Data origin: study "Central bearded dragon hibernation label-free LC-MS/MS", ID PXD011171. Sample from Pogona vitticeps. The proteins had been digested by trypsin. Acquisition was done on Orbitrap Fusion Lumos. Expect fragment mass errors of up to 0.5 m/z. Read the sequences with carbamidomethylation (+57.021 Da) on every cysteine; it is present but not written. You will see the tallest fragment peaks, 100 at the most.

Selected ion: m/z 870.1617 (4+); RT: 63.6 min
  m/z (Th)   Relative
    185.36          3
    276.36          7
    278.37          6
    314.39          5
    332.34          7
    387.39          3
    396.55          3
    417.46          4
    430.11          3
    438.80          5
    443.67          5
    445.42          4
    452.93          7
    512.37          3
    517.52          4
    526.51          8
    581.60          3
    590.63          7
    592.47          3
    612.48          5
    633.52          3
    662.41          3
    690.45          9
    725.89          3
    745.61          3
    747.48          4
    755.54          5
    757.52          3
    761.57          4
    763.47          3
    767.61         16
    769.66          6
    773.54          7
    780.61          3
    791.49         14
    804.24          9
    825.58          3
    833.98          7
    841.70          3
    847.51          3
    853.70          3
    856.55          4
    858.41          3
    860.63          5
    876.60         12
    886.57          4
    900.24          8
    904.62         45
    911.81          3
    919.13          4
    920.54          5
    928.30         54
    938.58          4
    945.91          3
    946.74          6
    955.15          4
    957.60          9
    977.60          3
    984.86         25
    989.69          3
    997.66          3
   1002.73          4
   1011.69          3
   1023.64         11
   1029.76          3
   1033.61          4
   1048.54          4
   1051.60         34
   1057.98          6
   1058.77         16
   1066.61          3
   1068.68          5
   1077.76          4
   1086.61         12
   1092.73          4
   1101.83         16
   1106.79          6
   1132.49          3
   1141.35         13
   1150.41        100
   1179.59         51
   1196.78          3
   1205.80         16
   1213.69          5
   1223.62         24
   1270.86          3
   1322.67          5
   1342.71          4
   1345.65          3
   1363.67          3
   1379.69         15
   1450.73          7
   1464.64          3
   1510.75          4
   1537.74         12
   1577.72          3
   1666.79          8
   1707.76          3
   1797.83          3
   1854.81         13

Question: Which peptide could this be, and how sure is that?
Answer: FRCPETLFQPSFIGMESAGVHETTYNSIMK
How sure: 0.99

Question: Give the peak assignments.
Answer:
- y2, 278.37
- y5, 592.47
- b5, 690.45
- y6, 755.54
- b6, 791.49
- y15 2+, 833.98
- y7, 856.55
- a7, 876.60
- b7-H2O, 886.57
- b7, 904.62
- y17 2+, 928.30
- y8, 957.60
- y18 2+, 984.86
- a8, 1023.64
- b8-H2O, 1033.61
- b8, 1051.60
- y19 2+, 1057.98
- y9, 1086.61
- y20 2+, 1101.83
- y21-H2O 2+, 1141.35
- y21 2+, 1150.41
- b9, 1179.59
- b21 2+, 1196.78
- y10, 1223.62
- y11, 1322.67
- b11-H2O, 1345.65
- b11, 1363.67
- y12, 1379.69
- y13, 1450.73
- b12, 1510.75
- y14, 1537.74
- y15, 1666.79
- y16, 1797.83
- y17, 1854.81

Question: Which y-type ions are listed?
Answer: y2, y5, y6, y7, y8, y9, y10, y11, y12, y13, y14, y15, y16, y17, y18, y19, y20 and y21.

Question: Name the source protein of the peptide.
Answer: Actin, aortic smooth muscle-like (LOC110073536, A0A6J0SU20), residues 257 to 286.

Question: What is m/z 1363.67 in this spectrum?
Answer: That's b11 at m/z 1363.67, in other words the first 11 residues (FRCPETLFQPS), charge 1+.